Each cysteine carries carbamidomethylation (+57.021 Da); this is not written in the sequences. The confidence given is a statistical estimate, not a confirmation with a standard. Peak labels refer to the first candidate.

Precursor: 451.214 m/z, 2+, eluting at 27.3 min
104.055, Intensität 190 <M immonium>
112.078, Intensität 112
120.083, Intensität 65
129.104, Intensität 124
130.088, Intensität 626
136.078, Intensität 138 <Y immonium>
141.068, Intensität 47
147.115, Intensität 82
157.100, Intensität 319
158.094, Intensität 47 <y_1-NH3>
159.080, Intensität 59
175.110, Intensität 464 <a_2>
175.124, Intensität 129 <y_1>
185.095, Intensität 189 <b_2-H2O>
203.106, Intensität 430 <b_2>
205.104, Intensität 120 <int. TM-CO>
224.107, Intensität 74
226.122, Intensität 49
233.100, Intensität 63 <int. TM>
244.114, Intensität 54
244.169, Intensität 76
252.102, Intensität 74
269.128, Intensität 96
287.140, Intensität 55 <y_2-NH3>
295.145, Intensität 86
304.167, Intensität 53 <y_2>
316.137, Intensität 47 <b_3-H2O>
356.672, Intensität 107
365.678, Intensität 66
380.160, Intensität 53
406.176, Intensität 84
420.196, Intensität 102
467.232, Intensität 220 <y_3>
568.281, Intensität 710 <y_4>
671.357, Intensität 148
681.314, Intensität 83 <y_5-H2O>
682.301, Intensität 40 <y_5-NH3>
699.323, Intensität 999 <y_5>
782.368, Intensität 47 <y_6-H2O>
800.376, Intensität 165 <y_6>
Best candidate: TTMTYER [very high, 99%]
Elemental formula: C37H60N10O14S
Calculated monoisotopic mass: 900.4011 Da
Bonds covered: 6 of 6
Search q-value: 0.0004

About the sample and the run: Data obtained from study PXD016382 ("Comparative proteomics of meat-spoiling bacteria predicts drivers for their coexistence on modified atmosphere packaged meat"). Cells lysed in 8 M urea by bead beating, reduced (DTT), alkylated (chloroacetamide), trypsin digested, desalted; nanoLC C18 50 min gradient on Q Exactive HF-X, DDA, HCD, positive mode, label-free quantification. Sample details: material: bacterial cells; medium: meat simulation medium; time: exponential growth phase. The protein sample was treated with trypsin for digestion. Mass spectrometer: Q Exactive HF-X. Fragmentation method: HCD.